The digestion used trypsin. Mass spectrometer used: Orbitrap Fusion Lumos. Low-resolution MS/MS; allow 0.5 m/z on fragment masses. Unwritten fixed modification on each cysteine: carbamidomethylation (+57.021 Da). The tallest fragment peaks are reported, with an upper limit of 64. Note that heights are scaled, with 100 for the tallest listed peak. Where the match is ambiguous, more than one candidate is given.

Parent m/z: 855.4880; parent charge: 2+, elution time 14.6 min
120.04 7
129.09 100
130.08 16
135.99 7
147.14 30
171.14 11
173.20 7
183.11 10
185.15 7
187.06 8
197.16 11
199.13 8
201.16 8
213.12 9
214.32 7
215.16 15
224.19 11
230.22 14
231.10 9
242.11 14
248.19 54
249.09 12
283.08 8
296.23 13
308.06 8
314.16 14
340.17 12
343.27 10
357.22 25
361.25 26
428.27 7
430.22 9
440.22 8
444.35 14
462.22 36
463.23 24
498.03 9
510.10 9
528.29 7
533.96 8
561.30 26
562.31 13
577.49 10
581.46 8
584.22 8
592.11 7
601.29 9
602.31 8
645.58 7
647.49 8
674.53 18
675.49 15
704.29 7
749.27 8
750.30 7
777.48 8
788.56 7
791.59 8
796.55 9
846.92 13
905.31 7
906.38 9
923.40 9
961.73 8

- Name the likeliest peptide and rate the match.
  KLDTSGFSSILVTLTK (prob. 0.99)

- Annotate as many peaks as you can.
  120.04 -> imm(F), 129.09 -> y1-H2O, 147.14 -> y1, 224.19 -> b2-H2O, 242.11 -> b2, 248.19 -> y2, 340.17 -> b3-NH3, 343.27 -> y3-H2O, 357.22 -> b3, 361.25 -> y3, 430.22 -> a4, 440.22 -> b4-H2O, 462.22 -> y4, 528.29 -> b5-NH3, 561.30 -> y5, 584.22 -> b6-H2O, 602.31 -> b6, 674.53 -> y6, 749.27 -> b7, 791.59 -> y15++, 905.31 -> b9-H2O, 906.38 -> b9-NH3, 923.40 -> b9, 961.73 -> y9